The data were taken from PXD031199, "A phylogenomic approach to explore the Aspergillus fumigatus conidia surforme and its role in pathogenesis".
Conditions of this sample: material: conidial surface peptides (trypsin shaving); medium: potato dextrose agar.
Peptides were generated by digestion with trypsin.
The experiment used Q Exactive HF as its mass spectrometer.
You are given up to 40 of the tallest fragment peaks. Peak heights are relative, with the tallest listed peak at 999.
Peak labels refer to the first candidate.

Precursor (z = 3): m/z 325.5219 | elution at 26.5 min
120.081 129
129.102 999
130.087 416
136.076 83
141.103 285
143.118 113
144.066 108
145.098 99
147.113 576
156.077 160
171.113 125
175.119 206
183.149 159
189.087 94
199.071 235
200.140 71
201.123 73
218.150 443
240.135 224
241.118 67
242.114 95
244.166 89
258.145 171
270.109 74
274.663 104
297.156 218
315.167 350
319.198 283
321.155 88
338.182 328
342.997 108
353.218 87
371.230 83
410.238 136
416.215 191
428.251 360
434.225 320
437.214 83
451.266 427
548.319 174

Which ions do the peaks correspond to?
129.10 = y1-H2O, 130.09 = y1-NH3, 143.12 = int IG-CO, 147.11 = y1, 171.11 = int IG, 200.14 = y2-H2O, 201.12 = y2-NH3, 218.15 = y2, 240.14 = b2-H2O, 241.12 = b2-NH3, 258.15 = b2, 319.20 = y3, 353.22 = b3-H2O, 371.23 = b3, 410.24 = b4-H2O, 416.22 = y4-H2O, 428.25 = b4, 434.23 = y4

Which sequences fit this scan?
KEIGLDTAK
Probability correct: 99%

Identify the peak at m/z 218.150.
The ion y2 accounts for m/z 218.150: the last 2 residues (AK), charge 1+.

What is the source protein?
chitinase (IFM46972_03239, A0A8H3NKA1, Aspergillus udagawae), residues 228 to 236; the same sequence is also encoded elsewhere (other genes: 3).